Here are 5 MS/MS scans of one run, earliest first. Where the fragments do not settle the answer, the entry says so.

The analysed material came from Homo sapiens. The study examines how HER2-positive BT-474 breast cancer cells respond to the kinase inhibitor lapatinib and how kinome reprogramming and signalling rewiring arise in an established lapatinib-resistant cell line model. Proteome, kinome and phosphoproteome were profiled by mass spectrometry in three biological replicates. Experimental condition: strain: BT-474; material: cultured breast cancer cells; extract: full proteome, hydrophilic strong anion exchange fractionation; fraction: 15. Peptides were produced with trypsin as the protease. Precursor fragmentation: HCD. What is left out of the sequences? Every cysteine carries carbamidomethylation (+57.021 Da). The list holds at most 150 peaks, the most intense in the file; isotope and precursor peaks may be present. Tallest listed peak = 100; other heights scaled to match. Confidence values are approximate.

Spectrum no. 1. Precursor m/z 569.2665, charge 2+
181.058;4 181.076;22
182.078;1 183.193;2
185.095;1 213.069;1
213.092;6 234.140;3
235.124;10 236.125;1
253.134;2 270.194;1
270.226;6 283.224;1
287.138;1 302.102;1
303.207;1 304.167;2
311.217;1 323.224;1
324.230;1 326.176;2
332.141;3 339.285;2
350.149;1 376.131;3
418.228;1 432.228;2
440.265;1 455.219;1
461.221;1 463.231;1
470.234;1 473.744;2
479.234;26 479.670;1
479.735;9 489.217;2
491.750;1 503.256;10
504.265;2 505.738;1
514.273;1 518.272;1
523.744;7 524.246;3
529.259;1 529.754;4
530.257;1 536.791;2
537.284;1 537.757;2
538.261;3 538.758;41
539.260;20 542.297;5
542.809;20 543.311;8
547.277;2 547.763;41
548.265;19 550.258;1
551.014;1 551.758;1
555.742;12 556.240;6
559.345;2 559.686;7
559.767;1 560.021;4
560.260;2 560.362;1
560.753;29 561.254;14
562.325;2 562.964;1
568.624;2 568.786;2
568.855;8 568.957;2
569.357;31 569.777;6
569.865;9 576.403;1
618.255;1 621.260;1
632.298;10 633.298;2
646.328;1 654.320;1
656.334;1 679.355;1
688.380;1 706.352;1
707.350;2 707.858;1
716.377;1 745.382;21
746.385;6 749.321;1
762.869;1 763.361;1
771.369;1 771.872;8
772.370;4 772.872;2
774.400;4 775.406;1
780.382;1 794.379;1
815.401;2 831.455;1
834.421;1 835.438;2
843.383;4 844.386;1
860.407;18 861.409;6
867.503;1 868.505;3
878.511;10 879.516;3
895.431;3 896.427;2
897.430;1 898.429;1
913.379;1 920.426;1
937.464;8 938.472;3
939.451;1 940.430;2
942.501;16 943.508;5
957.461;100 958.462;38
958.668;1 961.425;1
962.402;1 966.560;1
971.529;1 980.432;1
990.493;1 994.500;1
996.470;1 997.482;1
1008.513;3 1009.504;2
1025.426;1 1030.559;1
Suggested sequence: (carb)-HPDIEAQER
Certainty: 99%
Runners-up: -
Mods: carbamylation on the N-terminus
Molecular formula: C46H72N16O18
Backbone bonds with an ion: 5 of 8
Protein's organism: Homo sapiens
Measured neutral mass: 1136.518 Da
Fragment ions: 957.461 y8; 958.462 y8 iso1; 560.753 prec-NH3²⁺; 479.234 y8²⁺; 745.382 y6; 860.407 y7; 561.254 prec-NH3²⁺ iso1; 503.256 y4; 632.298 y5; 479.735 y8²⁺ iso1; 746.385 y6 iso1; 861.409 y7 iso1; 843.383 y7-NH3; 633.298 y5 iso1; 940.430 y8-NH3; 560.260 prec-H2O²⁺; 844.386 y7-NH3 iso1; 470.234 y8-H2O²⁺; 939.451 y8-H2O; 287.138 y2-NH3

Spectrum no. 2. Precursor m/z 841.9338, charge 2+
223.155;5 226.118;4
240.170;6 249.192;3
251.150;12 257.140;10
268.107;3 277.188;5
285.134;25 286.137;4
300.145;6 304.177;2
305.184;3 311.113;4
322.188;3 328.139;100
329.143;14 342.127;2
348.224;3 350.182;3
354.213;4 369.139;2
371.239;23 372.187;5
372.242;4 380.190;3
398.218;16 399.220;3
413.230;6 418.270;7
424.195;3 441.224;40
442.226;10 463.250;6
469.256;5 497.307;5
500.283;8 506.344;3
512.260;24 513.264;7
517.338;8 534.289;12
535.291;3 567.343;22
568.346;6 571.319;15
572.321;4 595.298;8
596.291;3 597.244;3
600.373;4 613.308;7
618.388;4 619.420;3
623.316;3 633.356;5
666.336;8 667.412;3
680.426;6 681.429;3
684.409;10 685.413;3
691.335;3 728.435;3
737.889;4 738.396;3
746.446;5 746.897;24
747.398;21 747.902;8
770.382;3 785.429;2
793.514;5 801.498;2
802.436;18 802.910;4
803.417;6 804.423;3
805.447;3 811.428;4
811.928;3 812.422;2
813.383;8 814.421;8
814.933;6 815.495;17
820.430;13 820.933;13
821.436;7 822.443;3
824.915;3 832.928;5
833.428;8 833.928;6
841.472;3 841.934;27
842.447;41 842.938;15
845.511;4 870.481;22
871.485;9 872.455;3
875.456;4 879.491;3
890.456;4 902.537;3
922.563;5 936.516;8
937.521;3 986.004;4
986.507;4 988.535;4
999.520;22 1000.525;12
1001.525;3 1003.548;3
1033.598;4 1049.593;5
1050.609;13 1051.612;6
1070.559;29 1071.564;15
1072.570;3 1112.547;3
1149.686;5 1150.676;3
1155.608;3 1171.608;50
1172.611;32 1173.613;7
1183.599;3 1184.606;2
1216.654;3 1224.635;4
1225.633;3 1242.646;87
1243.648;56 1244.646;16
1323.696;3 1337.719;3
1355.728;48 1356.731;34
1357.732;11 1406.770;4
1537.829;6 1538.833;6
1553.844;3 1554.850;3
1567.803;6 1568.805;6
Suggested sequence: (carb)-FHLATAEWIAEPVR
Certainty: 99%
Runners-up: -
Mods: carbamylation on the N-terminus
Molecular formula: C78H115N21O21
Backbone bonds with an ion: 11 of 13
Protein's organism: Homo sapiens
Measured neutral mass: 1681.853 Da
Fragment ions: 328.139 b2; 1242.646 y11; 1243.648 y11 iso1; 1171.608 y10; 1355.728 y12; 441.224 b3; 1356.731 y12 iso1; 1172.611 y10 iso1; 1070.559 y9; 841.934 prec²⁺; 746.897 y13²⁺; 512.260 b4; 371.239 y3; 870.481 y7; 999.520 y8; 747.398 y13²⁺ iso1; 1244.646 y11 iso2; 571.319 y5; 1071.564 y9 iso1; 329.143 b2 iso1; 1000.525 y8 iso1; 251.150 internal HL; 1357.732 y12 iso2; 442.226 b3 iso1; 684.409 y6; 871.485 y7 iso1; 595.298 b5-H2O; 813.383 b7; 666.336 b6-H2O; 833.428 prec-NH3²⁺; 500.283 y4; 747.902 y13²⁺ iso2; 513.264 b4 iso1; 613.308 b5; 1173.613 y10 iso2; 300.145 a2; 833.928 prec-NH3²⁺ iso1; 413.230 a3; 223.155 internal HL-CO; 832.928 prec-H2O²⁺; 1224.635 y11-H2O; 737.889 y13-H2O²⁺; 372.242 y3 iso1; 354.213 y3-NH3; 572.321 y5 iso1; 1225.633 y11-H2O iso1; 738.396 y13-H2O²⁺ iso1; 1072.570 y9 iso2; 1112.547 b9; 1337.719 y12-H2O; 685.413 y6 iso1; 1001.525 y8 iso2; 322.188 internal HLA

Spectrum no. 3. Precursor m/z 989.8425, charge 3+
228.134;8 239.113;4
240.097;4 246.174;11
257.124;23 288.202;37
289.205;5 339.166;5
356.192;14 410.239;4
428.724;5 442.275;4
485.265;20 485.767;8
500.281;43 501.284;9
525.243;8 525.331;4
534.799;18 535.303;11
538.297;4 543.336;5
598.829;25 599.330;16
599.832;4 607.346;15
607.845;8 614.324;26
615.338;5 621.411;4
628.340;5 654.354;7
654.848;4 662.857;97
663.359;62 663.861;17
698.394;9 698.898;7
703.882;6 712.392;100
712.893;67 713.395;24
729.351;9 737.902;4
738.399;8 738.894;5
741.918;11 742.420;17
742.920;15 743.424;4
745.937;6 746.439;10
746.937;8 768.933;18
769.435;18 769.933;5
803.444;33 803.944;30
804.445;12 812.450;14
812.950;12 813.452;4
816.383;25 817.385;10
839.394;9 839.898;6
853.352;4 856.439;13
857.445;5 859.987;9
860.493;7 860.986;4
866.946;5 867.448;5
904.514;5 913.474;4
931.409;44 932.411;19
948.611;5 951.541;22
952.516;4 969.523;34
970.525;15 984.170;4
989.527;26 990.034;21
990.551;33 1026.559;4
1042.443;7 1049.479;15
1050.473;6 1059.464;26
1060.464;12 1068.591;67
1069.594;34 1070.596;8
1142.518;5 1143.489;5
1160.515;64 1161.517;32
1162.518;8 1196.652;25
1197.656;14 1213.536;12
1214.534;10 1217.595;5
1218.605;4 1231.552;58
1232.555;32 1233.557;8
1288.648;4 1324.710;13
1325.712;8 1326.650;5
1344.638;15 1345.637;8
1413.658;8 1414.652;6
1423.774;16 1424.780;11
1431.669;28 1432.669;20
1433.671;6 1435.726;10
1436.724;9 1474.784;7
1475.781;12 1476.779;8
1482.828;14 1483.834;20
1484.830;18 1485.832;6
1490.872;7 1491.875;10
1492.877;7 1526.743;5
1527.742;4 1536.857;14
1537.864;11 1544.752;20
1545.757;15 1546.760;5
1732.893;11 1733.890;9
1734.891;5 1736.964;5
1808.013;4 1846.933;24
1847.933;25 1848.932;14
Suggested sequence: (ac)-KPTETQELVQQVLSLATQDSDNPDLR
Certainty: 85%
Runners-up: another sequence or form [15%]
Mods: acetylation on the N-terminus
Molecular formula: C125H207N35O48
Backbone bonds with an ion: 12 of 25
Protein's organism: Homo sapiens
Measured neutral mass: 2966.506 Da
Fragment ions: 1160.515 y10; 1231.552 y11; 931.409 y8; 500.281 y4; 288.202 y2; 1161.517 y10 iso1; 1232.555 y11 iso1; 1431.669 y13; 1059.464 y9; 614.324 y5; 816.383 y7; 1544.752 y14; 1432.669 y13 iso1; 932.411 y8 iso1; 1344.638 y12; 1545.757 y14 iso1; 356.192 internal VQQ; 1060.464 y9 iso1; 1213.536 y11-H2O; 1214.534 y11-H2O iso1; 817.385 y7 iso1; 501.284 y4 iso1; 729.351 y6; 1233.557 y11 iso2; 1345.637 y12 iso1; 1413.658 y13-H2O; 1162.518 y10 iso2; 1042.443 y9-NH3; 1414.652 y13-H2O iso1; 1433.671 y13 iso2; 1546.760 y14 iso2; 289.205 y2 iso1; 1526.743 y14-H2O; 1143.489 y10-NH3; 1527.742 y14-H2O iso1

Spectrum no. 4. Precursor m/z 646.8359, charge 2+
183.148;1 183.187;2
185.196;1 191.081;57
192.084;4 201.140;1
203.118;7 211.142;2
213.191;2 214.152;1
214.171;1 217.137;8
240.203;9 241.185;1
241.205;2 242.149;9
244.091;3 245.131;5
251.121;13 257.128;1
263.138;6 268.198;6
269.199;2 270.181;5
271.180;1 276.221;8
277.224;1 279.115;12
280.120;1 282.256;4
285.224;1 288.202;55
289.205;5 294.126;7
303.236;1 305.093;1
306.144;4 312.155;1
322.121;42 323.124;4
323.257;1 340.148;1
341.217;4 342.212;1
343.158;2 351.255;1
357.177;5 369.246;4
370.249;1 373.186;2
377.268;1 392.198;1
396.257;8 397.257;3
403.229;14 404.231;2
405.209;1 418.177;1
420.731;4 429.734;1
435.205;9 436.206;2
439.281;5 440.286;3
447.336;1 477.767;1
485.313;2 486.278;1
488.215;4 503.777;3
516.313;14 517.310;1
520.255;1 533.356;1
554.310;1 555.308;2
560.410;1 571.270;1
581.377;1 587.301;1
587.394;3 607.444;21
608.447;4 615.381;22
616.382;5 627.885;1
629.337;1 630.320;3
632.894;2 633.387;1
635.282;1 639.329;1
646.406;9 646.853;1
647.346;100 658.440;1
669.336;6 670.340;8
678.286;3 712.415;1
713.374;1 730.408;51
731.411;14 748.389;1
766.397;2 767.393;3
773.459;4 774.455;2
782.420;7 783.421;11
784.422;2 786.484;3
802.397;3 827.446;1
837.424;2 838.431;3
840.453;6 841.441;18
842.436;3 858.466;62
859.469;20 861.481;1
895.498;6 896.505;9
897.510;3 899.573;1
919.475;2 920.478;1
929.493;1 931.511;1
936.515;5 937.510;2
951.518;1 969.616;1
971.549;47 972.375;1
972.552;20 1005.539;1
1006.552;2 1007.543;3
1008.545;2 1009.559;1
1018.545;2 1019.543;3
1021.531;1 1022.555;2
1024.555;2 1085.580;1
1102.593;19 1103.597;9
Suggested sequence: (carb)-FMLQDVLDLR
Certainty: 70%
Runners-up: (carb)-FMLQDVIDLR [30%]
The sequence fits with Ile and with Leu.
Measured neutral mass: 1291.657 Da
Fragment ions under the best match: 858.466 y7; 191.081 b1; 288.202 y2; 730.408 y6; 971.549 y8; 322.121 b2; 615.381 y5; 972.552 y8 iso1; 859.469 y7 iso1; 1102.593 y9; 841.441 y7-NH3; 403.229 y3; 731.411 y6 iso1; 516.313 y4; 435.205 b3; 242.149 internal LQ; 1103.597 y9 iso1; 217.137 internal ML-CO; 294.126 a2; 840.453 y7-H2O; 289.205 y2 iso1; 616.382 y5 iso1; 245.131 internal ML; 357.177 internal LQD; 488.215 internal MLQD; 323.124 b2 iso1; 192.084 b1 iso1; 420.731 y7-H2O²⁺; 678.286 b5; 244.091 internal QD; 373.186 internal MLQ; 343.158 internal QDV; 404.231 y3 iso1; 436.206 b3 iso1; 429.734 y7²⁺; 486.278 y8²⁺; 713.374 y6-NH3; 477.767 y8-NH3²⁺

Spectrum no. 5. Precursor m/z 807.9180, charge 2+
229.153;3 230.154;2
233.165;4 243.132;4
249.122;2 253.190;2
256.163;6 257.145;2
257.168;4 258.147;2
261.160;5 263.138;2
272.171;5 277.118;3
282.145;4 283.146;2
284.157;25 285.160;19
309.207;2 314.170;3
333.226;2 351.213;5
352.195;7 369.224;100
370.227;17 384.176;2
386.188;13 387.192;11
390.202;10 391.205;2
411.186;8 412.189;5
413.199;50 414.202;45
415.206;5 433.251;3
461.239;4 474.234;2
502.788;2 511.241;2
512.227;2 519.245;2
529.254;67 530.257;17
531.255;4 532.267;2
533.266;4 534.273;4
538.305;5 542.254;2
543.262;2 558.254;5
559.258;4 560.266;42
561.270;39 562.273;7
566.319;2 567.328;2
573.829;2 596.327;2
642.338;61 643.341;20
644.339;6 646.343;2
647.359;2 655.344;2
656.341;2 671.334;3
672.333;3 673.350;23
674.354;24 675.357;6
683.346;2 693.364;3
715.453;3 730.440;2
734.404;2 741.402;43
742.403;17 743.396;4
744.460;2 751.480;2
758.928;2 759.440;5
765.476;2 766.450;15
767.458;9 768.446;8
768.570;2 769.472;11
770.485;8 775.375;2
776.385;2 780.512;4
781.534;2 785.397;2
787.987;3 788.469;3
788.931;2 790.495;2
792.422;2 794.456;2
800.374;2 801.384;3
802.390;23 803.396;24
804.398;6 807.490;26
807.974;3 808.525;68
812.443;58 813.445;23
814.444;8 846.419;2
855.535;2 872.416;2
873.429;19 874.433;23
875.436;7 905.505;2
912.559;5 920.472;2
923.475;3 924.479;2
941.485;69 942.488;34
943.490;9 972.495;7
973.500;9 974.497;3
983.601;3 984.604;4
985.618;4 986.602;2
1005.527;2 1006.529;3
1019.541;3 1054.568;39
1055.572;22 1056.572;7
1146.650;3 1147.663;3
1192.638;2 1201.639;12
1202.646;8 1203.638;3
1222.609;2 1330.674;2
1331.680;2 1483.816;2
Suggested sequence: (ac)-IEEFLEAVLCPPR
Certainty: 90%
Runners-up: -
Mods: acetylation on the N-terminus
Molecular formula: C73H115N17O22S
Backbone bonds with an ion: 10 of 12
Protein's organism: Homo sapiens
Measured neutral mass: 1613.821 Da
Fragment ions: 369.224 y3; 941.485 y8; 529.254 y4; 642.338 y5; 812.443 y7; 741.402 y6; 1054.568 y9; 942.488 y8 iso1; 813.445 y7 iso1; 1055.572 y9 iso1; 643.341 y5 iso1; 370.227 y3 iso1; 742.403 y6 iso1; 530.257 y4 iso1; 386.188 a3; 1201.639 y10; 390.202 internal EFL; 943.490 y8 iso2; 814.444 y7 iso2; 1202.646 y10 iso1; 352.195 y3-NH3; 1056.572 y9 iso2; 644.339 y5 iso2; 272.171 y2; 351.213 y3-H2O; 261.160 internal FL; 531.255 y4 iso2; 243.132 internal LE; 233.165 internal FL-CO; 461.239 internal FLEA; 277.118 internal EF; 314.170 internal LEA; 923.475 y8-H2O; 391.205 internal EFL iso1; 1330.674 y11; 512.227 y4-NH3; 249.122 internal EF-CO; 519.245 internal EEFL; 1331.680 y11 iso1; 511.241 y4-H2O; 924.479 y8-H2O iso1